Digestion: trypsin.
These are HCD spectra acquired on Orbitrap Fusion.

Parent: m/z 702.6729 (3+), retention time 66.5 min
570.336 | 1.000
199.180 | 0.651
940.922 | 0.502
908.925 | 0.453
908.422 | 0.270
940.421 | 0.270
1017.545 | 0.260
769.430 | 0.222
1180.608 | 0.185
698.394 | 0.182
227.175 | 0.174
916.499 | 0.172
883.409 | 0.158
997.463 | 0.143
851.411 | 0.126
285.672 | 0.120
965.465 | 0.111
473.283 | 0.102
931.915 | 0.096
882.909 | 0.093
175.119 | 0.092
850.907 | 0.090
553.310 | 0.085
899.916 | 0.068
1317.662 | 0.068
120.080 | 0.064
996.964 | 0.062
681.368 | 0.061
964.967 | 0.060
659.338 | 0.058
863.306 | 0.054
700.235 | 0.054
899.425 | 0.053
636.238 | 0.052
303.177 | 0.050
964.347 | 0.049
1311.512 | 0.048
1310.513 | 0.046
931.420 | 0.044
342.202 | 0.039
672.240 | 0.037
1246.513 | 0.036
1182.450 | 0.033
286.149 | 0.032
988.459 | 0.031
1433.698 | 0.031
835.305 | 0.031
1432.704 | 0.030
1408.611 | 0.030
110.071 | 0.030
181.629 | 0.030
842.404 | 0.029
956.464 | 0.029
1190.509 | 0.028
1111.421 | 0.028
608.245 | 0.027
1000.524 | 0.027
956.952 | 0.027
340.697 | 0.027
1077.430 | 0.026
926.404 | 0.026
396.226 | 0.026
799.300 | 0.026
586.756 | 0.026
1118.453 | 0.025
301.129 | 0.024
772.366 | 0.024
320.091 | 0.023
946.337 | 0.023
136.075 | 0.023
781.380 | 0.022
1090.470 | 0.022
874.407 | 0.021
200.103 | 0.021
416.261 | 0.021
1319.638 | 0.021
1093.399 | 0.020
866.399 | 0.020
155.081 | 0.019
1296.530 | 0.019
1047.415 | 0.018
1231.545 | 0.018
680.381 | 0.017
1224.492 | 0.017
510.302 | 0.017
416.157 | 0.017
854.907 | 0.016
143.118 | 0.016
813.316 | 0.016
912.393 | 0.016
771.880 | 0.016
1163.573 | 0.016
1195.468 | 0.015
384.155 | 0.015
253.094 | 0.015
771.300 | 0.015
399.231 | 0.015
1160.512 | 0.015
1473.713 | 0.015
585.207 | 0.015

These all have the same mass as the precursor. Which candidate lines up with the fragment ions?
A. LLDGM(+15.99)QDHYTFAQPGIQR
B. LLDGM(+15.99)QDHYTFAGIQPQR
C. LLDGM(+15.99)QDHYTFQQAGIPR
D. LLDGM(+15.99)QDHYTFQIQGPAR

A = LLDGM(+15.99)QDHYTFAQPGIQR.

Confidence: 99%
Identified fragments: y5 at 570.336, a2 at 199.180, y16(2+) 13C at 940.922, y16-CH4SO(2+) 13C at 908.925, y16-CH4SO(2+) at 908.422, y16(2+) at 940.421, y9 at 1017.545, y7 at 769.430, y10 at 1180.608, y6 at 698.394, b2 at 227.175, y8 at 916.499, y15(2+) 13C at 883.409, y17(2+) 13C at 997.463, y15-CH4SO(2+) 13C at 851.411, y5(2+) at 285.672, y17-CH4SO(2+) 13C at 965.465, y4 at 473.283, y16-NH3(2+) at 931.915, y15(2+) at 882.909, y1 at 175.119, y15-CH4SO(2+) at 850.907, y5-NH3 at 553.310, y11 at 1317.662, immonium F at 120.080, y17(2+) at 996.964, y6-NH3 at 681.368, y17-CH4SO(2+) at 964.967, y11(2+) at 659.338, y2 at 303.177, y16-H2O(2+) at 931.420, b3 at 342.202, y2-NH3 at 286.149, y17-NH3(2+) at 988.459, y12 13C at 1433.698, y12 at 1432.704, b12 at 1408.611, immonium H at 110.071, b10 at 1190.509, y9-NH3 at 1000.524, b8 at 926.404, int QPGI at 396.226, b10-H2O(2+) at 586.756, int HY at 301.129, y13-NH3(2+) at 772.366, int DGM(+15.99) at 320.091, immonium Y at 136.075, int AQ at 200.103, y3 at 416.261, int PG at 155.081, int DHY at 416.157, y13-H2O(2+) at 771.880, y10-NH3 at 1163.573, int DH at 253.094